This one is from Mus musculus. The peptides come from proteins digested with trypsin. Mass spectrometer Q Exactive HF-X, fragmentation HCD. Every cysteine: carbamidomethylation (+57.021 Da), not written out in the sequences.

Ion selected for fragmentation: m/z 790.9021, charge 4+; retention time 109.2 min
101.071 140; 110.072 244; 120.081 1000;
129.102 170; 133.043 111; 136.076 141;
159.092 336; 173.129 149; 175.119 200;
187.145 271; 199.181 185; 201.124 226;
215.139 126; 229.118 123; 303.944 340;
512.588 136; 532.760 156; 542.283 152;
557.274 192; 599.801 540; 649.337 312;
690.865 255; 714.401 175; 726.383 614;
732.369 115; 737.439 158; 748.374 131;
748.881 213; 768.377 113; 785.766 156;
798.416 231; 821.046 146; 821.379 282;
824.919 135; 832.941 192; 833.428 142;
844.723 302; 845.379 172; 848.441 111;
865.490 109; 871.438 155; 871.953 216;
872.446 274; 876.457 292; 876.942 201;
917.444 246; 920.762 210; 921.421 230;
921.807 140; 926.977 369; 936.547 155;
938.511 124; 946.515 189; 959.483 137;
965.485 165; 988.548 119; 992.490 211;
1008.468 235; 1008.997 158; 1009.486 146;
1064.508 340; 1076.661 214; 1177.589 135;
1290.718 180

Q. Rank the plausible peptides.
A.
1. TIDCKDAIFIMTSNVASDEIAQHALQLR, firm, 99%

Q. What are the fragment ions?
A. 101.071 -> imm. Q | 110.072 -> imm. H | 120.081 -> imm. F | 133.043 -> imm. C(cam) | 175.119 -> y1 | 187.145 -> a2 | 215.139 -> b2 | 532.760 -> b9^2 | 690.865 -> y12^2 | 726.383 -> y13^2 | 737.439 -> y6 | 832.941 -> y15^2 | 848.441 -> y23^3 | 865.490 -> y7 | 876.457 -> y16^2 | 917.444 -> b8 | 926.977 -> y17^2 | 936.547 -> y8 | 992.490 -> y18^2 | 1064.508 -> b9 | 1177.589 -> b10

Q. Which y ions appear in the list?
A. y1, y6, y7, y8, y12, y13, y15, y16, y17, y18 and y23.